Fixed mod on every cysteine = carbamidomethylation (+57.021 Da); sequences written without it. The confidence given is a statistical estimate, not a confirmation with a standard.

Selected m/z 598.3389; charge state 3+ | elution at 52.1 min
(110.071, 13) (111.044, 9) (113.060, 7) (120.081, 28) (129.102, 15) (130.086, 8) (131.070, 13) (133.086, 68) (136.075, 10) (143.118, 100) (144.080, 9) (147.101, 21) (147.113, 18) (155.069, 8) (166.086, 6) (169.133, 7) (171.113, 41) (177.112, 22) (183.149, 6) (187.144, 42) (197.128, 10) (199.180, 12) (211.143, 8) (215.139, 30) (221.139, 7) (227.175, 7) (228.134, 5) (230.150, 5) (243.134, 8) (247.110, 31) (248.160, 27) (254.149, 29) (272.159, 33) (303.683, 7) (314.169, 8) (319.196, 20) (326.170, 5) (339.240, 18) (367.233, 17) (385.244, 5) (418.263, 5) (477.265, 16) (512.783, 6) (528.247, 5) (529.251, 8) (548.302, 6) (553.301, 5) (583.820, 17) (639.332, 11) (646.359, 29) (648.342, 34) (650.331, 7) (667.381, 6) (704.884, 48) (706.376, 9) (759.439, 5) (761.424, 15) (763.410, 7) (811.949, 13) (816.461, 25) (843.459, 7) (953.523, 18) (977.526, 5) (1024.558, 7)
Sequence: GLTLIEAAAHGLPMVATK [very high, 99%]
PTMs: none
Formula: C80H137N21O23S
Precursor mass error: +1.8 ppm
Matched intensity: 68%
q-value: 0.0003
Peptide ends: one end was not made by the enzyme
Fragment matches: 110.071 -> imm. H; 129.102 -> y1-H2O; 130.086 -> y1-NH3; 143.118 -> a2; 147.113 -> y1; 171.113 -> b2; 183.149 -> int. LP-CO; 187.144 -> int. LT-CO; 197.128 -> int. LT-H2O; 199.180 -> int. LI-CO; 211.143 -> int. LP; 215.139 -> int. LT; 227.175 -> int. LI; 230.150 -> y2-H2O; 243.134 -> int. IE; 248.160 -> y2; 254.149 -> b3-H2O; 272.159 -> b3; 314.169 -> int. IEA; 319.196 -> y3; 367.233 -> b4-H2O; 385.244 -> b4; 418.263 -> y4; 477.265 -> y9^2; 512.783 -> y10^2; 548.302 -> y11^2; 583.820 -> y12^2; 639.332 -> y13-H2O^2; 646.359 -> y6; 648.342 -> y13^2; 704.884 -> y14^2; 759.439 -> y7; 761.424 -> y15^2; 811.949 -> y16^2; 816.461 -> y8; 953.523 -> y9; 1024.558 -> y10

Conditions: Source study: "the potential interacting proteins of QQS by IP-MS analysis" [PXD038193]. The sample was sourced from Arabidopsis thaliana. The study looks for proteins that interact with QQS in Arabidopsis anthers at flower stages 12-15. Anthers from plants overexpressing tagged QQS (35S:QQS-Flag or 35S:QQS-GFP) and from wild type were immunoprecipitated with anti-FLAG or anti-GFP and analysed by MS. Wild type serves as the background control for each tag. Recorded for this sample: material: anthers; time: flower stage 12-15; genotype: wild type; extract: anti-FLAG immunoprecipitation. Protein digestion was performed with trypsin. The instrument in this experiment was LTQ; ions were fragmented by HCD.